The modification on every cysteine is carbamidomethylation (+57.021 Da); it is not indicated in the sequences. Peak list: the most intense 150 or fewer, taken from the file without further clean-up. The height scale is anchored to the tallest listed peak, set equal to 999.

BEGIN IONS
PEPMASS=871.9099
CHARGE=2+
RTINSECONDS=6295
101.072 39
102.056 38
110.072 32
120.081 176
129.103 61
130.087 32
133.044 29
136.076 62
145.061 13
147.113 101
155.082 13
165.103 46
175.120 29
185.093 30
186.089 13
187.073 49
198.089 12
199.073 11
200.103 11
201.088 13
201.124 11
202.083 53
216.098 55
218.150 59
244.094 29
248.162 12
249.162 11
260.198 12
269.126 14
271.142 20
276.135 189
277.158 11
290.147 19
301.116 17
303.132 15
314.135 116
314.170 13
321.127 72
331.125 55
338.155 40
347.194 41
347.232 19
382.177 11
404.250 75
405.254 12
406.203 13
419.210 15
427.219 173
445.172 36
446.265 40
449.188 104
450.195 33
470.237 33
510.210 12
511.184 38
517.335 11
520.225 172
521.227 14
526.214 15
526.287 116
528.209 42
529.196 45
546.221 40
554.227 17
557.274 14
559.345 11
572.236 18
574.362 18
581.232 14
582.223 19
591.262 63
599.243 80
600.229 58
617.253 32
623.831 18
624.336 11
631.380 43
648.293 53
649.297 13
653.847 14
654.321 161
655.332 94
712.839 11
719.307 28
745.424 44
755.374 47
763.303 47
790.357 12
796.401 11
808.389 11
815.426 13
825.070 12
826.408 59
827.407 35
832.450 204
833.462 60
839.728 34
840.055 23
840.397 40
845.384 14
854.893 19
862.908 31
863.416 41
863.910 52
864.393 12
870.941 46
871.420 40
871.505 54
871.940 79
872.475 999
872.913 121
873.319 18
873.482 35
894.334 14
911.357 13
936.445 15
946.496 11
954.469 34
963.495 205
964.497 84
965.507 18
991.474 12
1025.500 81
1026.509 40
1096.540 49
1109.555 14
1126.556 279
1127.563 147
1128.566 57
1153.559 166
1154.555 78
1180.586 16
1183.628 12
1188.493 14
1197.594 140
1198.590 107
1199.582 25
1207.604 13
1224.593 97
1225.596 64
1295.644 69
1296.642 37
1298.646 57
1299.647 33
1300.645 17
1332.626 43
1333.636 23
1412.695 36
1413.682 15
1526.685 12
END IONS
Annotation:
147.113  y1
260.198  y2
347.232  y3
404.250  y4
517.335  y5
574.362  y6
631.380  y7
745.424  y8
832.450  y9
963.495  y10
1126.556  y11
1197.594  y12
1298.646  y13
1412.695  y14
145.061  b2
202.083  b3
331.125  b4
445.172  b5
546.221  b6
617.253  b7
911.357  b9
129.103  y1-H2O
130.087  y1-NH3
815.426  y9-NH3
1109.555  y11-NH3
1180.586  y12-NH3
528.209  b6-H2O
529.196  b6-NH3
599.243  b7-H2O
600.229  b7-NH3
763.303  b8-NH3
894.334  b9-NH3
303.132  a4
862.908  p-H2O^2
244.094  int(GGE)
301.116  int(GEN)
102.056  imm(E)
136.076  imm(Y)
405.254  y4+i
863.416  p-H2O^2+i
863.910  p-H2O^2+2i
964.497  y10+i
965.507  y10+2i
1127.563  y11+i
1128.566  y11+2i
1198.590  y12+i
1299.647  y13+i
1300.645  y13+2i
Peptide: SGGENTAYMSNGGLGSLK
Est. probability: 0.99
Molecular formula: C71H115N21O28S | Precursor error: +6.4 ppm | Intensity explained: 34% | Bonds covered: 16 of 17 | Protein: Axin-2 (AXIN2, Q9Y2T1) | Protein positions: 202-219

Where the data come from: The sample analysed here came from Homo sapiens. Digest: trypsin. How were the ions fragmented? By HCD.